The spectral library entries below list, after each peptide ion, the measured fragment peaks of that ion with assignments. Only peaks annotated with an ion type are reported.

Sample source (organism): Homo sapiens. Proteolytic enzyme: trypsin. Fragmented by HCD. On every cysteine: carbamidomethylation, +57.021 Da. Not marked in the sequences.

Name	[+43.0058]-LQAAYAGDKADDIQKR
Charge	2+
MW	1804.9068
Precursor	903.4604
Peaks
129.102(19) [a(1)]
136.075(10) [immonium Y]
157.097(10) [b(1)]
175.119(28) [y(1)]
200.102(7) [int QA]
242.149(25) [int IQ]
271.139(10) [int QAA]
285.155(68) [b(2)]
339.165(15) [b(3)-17]
356.192(100) [b(3)]
410.202(10) [b(4)-17]
427.228(59) [b(4)]
431.271(8) [y(3)]
544.355(40) [y(4)]
608.816(10) [y(11)(2+)]
659.381(30) [y(5)]
690.347(22) [y(12)(2+)]
725.866(15) [y(13)(2+)]
761.384(18) [y(14)(2+)]
774.408(14) [y(6)]
816.903(12) [y(15)-17(2+)]
825.414(11) [y(15)(2+)]
845.446(23) [y(7)]
894.945(15) [precursor-17(2+)]
973.540(41) [y(8)]
1088.566(10) [y(9)]
1145.588(53) [y(10)]
1216.624(60) [y(11)]
1379.686(56) [y(12)]
1450.725(33) [y(13)]
1521.762(24) [y(14)]
$$$$
How sure: very strong